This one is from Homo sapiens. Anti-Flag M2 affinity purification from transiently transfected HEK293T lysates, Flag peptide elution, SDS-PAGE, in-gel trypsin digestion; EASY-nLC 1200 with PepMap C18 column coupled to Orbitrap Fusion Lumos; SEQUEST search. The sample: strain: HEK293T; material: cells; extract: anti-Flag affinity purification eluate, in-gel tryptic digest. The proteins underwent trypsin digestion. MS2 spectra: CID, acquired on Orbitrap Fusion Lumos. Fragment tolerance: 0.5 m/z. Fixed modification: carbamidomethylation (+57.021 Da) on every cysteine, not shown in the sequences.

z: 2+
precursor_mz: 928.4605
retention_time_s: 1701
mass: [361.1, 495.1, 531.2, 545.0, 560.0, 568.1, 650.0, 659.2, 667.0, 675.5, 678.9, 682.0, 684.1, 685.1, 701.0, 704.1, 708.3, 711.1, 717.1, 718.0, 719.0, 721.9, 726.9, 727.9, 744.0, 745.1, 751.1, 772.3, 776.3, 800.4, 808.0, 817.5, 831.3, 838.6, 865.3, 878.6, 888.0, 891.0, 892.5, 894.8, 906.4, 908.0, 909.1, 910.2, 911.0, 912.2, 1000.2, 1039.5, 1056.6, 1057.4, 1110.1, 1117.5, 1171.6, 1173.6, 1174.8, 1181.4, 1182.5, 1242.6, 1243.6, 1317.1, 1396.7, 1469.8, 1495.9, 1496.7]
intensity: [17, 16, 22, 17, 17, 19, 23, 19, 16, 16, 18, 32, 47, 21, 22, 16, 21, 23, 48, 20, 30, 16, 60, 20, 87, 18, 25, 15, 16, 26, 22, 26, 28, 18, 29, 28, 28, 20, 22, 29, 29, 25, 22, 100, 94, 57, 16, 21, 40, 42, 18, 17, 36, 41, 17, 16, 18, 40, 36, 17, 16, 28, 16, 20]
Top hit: KEENLADW(diox)YSQVITK [high, 90%]
Modified residues: dioxidation on W8; Calculated mass: 1854.9000 Da; Share of listed intensity explained: 15%; Cleavages seen: 6 of 14; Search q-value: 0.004; Protein: Bifunctional glutamate/proline--tRNA ligase (EPRS1, P07814); Residues: 1020-1034; Organism: Homo sapiens; Observed mass: 1854.906 Da; Residues the ladder does not order: K1-E3, N4-L5, W8-Y9, S10-Q11, V12-K15
Peak labels: 675.5 -> y6, 800.4 -> b7, 1039.5 -> y8-NH3, 1056.6 -> y8, 1171.6 -> y9, 1181.4 -> b9, 1242.6 -> y10, 1243.6 -> y10 isotope, 1396.7 -> b11, 1469.8 -> y12